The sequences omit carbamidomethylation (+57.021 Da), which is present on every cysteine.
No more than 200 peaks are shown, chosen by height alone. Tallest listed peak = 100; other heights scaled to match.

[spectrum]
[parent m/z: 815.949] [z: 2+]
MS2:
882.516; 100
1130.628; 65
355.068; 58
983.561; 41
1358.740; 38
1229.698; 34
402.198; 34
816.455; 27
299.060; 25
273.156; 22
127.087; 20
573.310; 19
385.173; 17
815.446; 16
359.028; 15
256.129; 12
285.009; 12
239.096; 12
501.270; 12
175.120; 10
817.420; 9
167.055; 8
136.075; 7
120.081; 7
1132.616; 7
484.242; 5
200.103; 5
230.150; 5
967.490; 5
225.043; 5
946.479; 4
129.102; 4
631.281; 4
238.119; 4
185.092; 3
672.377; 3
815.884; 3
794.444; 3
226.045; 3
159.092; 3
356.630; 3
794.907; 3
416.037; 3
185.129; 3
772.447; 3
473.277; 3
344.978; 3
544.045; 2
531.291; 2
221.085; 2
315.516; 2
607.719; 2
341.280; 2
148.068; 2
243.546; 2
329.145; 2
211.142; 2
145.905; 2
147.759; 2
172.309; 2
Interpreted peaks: y1 at 175.120, y5 at 573.310, y6 at 672.377, y8 at 882.516, y9 at 983.561, y10 at 1130.628, y11 at 1229.698, y12 at 1358.740, b2 at 273.156, b3 at 402.198, b4 at 501.270, b2-NH3 at 256.129, b3-NH3 at 385.173, b4-NH3 at 484.242, int(PL) at 211.142, imm F at 120.081
Rank 1: TK[Carbamyl]EVFTPLVGNQVR, probability 0.90
Modifications: carbamylation on K2
Protein: Cysteine--tRNA ligase (cysS, Q9I2U7)
Residues: 11-24
Organism: Pseudomonas aeruginosa
Measured neutral mass: 1629.883 Da

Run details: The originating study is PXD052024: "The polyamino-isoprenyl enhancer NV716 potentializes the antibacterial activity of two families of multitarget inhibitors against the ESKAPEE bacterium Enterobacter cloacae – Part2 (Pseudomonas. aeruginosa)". Derived from Pseudomonas aeruginosa BWHPSA046. Target proteins of the cyclophostin/cyclipostin analog inhibitor probe CyC32yne were captured from a total lysate of Pseudomonas aeruginosa PAO1 by click-chemistry activity-based protein profiling. Probe-treated lysate was compared with a DMSO control lysate by label-free proteomics. Protease for the digest: trypsin. Measurements were performed with Q Exactive Plus as the instrument. Charge deconvolution was applied to those fragments whose charge was readable.